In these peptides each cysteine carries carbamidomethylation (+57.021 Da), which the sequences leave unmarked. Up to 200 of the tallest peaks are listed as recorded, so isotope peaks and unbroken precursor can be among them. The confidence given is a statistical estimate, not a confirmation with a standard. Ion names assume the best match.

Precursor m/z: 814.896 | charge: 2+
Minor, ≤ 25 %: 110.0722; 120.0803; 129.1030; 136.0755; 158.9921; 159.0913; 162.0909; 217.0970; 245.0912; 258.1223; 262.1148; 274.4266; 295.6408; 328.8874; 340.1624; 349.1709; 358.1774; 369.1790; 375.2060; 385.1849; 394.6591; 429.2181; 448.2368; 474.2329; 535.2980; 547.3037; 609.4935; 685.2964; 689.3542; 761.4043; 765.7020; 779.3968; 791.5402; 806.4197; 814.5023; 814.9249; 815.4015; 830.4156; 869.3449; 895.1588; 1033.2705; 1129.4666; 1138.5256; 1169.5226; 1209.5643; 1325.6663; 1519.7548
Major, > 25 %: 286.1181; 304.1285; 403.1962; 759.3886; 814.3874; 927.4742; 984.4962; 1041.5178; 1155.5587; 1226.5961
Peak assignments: 349.1709 is y3 +SDK, 448.2368 is y4 +V, 547.3037 is y5 +V, 759.3886 is y7 +PD, 830.4156 is y8 +A, 927.4742 is y9 +P, 984.4962 is y10 +G, 1041.5178 is y11 +G, 1155.5587 is y12 +N, 1226.5961 is y13 +A, 1325.6663 is y14 +V, 304.1285 is b2 +(ac)-FN, 403.1962 is b3 +V, 474.2329 is b4 +A, 129.1030 is y1-H2O, 1138.5256 is y12-NH3, 1209.5643 is y13-NH3, 286.1181 is b2-H2O, 385.1849 is b3-H2O, 685.2964 is b7-NH3, 162.0909 is a1, 120.0803 is imm F
Candidate peptides:
#1 (ac)-FNVANGGPAPDVVSDK: 99%
Molecular formula: C71H109N19O25; Explained intensity: 72%; Cleavages seen: 11 of 15; From protein: Phosphoglucomutase-like protein 5 (PGM5, Q15124); Stretches of unproven order: F1-N2, P10-D11, S14-K16

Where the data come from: The origin of the sample is Homo sapiens. Proteins were digested with trypsin. MS/MS fragmentation: HCD.